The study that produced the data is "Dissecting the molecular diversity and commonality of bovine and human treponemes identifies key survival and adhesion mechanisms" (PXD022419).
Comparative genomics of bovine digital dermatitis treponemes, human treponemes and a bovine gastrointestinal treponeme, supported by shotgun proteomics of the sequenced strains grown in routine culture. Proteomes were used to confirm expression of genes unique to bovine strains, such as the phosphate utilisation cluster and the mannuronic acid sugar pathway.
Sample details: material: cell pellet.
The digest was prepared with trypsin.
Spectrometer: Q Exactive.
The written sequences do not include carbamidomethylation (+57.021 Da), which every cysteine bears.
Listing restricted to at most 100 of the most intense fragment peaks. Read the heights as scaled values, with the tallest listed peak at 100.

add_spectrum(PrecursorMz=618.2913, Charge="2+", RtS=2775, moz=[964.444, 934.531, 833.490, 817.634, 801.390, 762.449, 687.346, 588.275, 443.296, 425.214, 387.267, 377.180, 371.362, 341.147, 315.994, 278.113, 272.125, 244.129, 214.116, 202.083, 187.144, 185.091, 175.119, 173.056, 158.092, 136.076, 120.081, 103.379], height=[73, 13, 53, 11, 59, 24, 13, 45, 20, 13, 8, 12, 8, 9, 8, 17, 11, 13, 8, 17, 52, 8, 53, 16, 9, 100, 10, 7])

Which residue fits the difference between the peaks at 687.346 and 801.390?
It works out to 114.044, which fits asparagine (N) (residue mass 114.043).

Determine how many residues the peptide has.
It has 10 residues.

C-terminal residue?
R (arginine).

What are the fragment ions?
175.119 y1; 425.214 y3; 588.275 y4; 687.346 y5; 801.390 y6; 964.444 y7; 173.056 b2; 272.125 b3; 158.092 y1-NH3; 244.129 a3; 278.113 int(YN); 377.180 int(VYN); 136.076 immonium Y

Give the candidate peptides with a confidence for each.
DGVYNVYSYR (99%)

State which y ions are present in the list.
y1, y3, y4, y5, y6 and y7.